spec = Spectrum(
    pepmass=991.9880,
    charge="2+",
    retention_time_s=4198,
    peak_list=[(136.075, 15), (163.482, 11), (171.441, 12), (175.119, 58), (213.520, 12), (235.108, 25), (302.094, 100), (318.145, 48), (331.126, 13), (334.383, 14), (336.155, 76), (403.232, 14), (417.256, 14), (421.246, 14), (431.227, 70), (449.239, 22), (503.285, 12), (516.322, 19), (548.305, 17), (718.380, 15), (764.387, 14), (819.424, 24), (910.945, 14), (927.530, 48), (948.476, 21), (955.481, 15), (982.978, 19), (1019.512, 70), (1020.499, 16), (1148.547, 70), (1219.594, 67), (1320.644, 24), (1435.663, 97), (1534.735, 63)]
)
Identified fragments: y1 at 175.119; y3 at 417.256; y4 at 516.322; y6 at 718.380; y7 at 819.424; y8 at 948.476; y9 at 1019.512; y10 at 1148.547; y11 at 1219.594; y12 at 1320.644; y13 at 1435.663; y14 at 1534.735; b2 at 235.108; b3 at 336.155; b4 at 449.239; b5 at 548.305; b7 at 764.387; b3-H2O at 318.145; b4-H2O at 431.227; a4 at 421.246; p-H2O(2+) at 982.978; imm(Y) at 136.075
Putative peptide: YATLVDTAEAETSDVNKR
Estimated probability: 0.99
PTMs: none
Molecular formula: C83H135N23O33
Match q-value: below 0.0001
Protein: Peptide-binding protein (BSQ49_05390, A0A3S6QP48)
Residues: 550-567
Residues the ladder does not order: Y1-A2, S13-D14, N16-K17

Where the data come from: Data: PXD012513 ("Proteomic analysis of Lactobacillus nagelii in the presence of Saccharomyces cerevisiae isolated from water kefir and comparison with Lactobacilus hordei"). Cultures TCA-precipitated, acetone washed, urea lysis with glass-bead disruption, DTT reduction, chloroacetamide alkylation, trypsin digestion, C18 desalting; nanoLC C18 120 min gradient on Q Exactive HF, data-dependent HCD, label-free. The sample: organism: Liquorilactobacillus hordei; strain: TMW 1.1822; material: whole culture cells; treatment: none (single culture); time: 10 hour; medium: water kefir medium. Proteins were digested with trypsin. Spectra were recorded on Q Exactive HF using HCD fragmentation.